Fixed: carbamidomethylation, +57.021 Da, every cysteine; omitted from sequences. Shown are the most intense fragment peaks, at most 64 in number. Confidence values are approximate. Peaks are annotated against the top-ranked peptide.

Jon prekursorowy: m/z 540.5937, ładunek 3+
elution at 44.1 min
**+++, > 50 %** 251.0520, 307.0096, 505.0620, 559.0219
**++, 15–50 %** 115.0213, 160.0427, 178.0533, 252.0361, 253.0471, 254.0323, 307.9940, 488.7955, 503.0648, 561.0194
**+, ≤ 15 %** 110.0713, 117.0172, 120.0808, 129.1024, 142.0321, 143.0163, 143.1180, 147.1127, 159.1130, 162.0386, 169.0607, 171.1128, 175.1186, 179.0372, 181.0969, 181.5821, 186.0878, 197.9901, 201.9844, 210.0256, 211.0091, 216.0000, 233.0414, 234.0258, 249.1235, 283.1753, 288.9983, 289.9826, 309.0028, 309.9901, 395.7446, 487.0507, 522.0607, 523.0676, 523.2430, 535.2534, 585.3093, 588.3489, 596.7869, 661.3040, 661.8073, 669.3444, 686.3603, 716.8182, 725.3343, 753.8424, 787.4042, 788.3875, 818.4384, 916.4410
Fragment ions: [(147.1127, "y1 +K"), (585.3093, "y5"), (686.3603, "y6 +T"), (787.4042, "y7 +T"), (916.4410, "y8 +E"), (523.2430, "y9++ +E"), (596.7869, "y10++ +F"), (661.3040, "y11++ +E"), (725.3343, "y12++ +Q"), (753.8424, "y13++ +G"), (171.1128, "b2 +LG"), (129.1024, "y1-H2O"), (249.1235, "y4-NH3++"), (716.8182, "y12-NH3++"), (143.1180, "a2"), (120.0808, "Imm-F"), (661.8073, "y11++ iso1")]
Peptide call: LGQEFEETTAD(-18.01)NRK, 35%

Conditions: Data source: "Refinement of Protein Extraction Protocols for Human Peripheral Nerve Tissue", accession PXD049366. Sample organism: Homo sapiens. Recorded for this sample: material: sural nerve tissue, fresh frozen; extract: RIPA buffer then 8 M urea, Bullet Blender; dose: 600 µg tissue. For digestion, trypsin was used. Fragmentation was carried out by HCD, with Orbitrap Eclipse as the instrument.